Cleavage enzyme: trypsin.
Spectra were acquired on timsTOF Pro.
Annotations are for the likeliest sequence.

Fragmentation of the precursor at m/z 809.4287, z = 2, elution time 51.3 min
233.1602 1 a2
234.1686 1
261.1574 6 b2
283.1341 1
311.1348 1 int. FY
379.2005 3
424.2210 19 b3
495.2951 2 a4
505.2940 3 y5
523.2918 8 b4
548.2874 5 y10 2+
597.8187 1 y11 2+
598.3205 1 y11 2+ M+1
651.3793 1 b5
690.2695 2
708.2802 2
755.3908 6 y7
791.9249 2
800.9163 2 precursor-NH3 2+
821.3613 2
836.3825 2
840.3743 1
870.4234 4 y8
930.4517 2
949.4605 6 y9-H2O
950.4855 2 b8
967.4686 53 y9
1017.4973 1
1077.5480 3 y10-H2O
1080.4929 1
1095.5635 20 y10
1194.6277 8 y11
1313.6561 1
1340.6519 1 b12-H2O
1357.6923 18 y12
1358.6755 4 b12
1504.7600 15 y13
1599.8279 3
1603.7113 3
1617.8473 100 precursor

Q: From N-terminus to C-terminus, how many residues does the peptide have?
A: 14 amino acid residues.

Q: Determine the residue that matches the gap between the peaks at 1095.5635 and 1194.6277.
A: The residue matching the gap of 99.0642 is valine (V), residue mass 99.0684.

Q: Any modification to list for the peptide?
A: None.

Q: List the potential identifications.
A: LFYVKPDSYSGTLK
Certainty: 0.99

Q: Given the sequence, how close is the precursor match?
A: Calc. m/z 809.4298, error -1.3 ppm.

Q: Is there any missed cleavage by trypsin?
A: None were missed.

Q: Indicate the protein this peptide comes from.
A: Leukocyte cell-derived chemotaxin-2-like (LOC109080372, A0A8C1GDQ5, Cyprinus carpio), residues 111 to 124 (shared; other genes: 3).